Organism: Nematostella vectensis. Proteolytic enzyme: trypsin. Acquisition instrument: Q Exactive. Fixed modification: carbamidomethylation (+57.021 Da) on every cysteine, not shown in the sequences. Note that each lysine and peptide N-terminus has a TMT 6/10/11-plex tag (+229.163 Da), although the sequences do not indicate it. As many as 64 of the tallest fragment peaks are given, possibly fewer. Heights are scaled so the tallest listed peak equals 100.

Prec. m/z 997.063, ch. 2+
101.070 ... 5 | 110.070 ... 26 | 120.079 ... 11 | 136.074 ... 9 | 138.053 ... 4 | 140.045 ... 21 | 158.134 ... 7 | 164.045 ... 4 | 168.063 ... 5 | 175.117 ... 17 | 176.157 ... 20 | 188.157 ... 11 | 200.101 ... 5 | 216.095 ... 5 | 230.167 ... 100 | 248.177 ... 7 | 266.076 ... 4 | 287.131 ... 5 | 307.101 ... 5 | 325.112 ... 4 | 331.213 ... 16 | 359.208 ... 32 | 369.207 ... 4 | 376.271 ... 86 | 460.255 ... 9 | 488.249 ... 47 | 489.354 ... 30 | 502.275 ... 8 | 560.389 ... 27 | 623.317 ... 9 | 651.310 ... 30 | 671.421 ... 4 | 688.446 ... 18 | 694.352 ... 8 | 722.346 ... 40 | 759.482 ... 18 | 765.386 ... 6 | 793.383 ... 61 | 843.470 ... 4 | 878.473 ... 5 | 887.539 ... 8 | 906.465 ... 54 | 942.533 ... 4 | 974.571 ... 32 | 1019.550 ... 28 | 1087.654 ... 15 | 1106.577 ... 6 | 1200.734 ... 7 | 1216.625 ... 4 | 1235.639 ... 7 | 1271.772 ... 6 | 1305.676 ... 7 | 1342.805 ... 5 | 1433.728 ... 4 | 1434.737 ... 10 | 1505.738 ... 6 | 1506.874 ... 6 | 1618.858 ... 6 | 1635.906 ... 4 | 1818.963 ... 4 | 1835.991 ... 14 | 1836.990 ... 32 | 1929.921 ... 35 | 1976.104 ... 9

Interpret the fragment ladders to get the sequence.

The precursor at m/z 997.063 with charge 2+ has a neutral mass of 1992.111 Da.

y series, reading in from the C-terminus, initial value water plus a proton (19.018):
y1 376.271: +357.253 = K(+229.16)
y2 489.354: +113.083 = L/I
y3 560.389: +71.035 = A
y4 688.446: +128.057 = Q
y5 759.482: +71.036 = A
y6 887.539: +128.057 = Q
y7 974.571: +87.032 = S
y8 1087.654: +113.083 = L/I
y9 1200.734: +113.080 = L/I
y10 1271.772: +71.038 = A
y11 1342.805: +71.033 = A
Delta (MH+ - last y): 650.31 = residues left unassigned

b ladder as read from the N-terminus, with a proton (1.007) as the base:
b1 359.208: +358.201 = E with the terminal +229.16
b2 488.249: +129.041 = E
b3 651.310: +163.061 = Y
b4 722.346: +71.036 = A
b5 793.383: +71.037 = A
b6 906.465: +113.082 = L/I
b7 1019.550: +113.085 = L/I
b8 1106.577: +87.027 = S
b10 1305.676: +199.099 = a gap, perhaps A + Q
b11 1433.728: +128.052 = Q
Last b ion to whole peptide (MH+, less water): 541.38 = residues left unassigned

The matched peptide reads EEYAALISQAQAIK and has a calculated mass of 1992.130 Da. The mass differences alone cannot distinguish L from I.

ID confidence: near certain
Fragment assignments: 376.27 [y1], 489.35 [y2], 560.39 [y3], 688.45 [y4], 759.48 [y5], 887.54 [y6], 974.57 [y7], 1087.65 [y8], 1200.73 [y9], 1271.77 [y10], 1342.81 [y11], 359.21 [b1], 488.25 [b2], 651.31 [b3], 722.35 [b4], 793.38 [b5], 906.47 [b6], 1019.55 [b7], 1106.58 [b8], 1305.68 [b10], 1433.73 [b11], 671.42 [y4-NH3], 1216.63 [b9-H2O], 331.21 [a1], 460.26 [a2], 623.32 [a3], 694.35 [a4], 765.39 [a5], 878.47 [a6], 200.10 [int. QA], 216.10 [int. SQ], 287.13 [int. SQA], 101.07 [immonium Q], 136.07 [immonium Y], 230.17 [tag ion]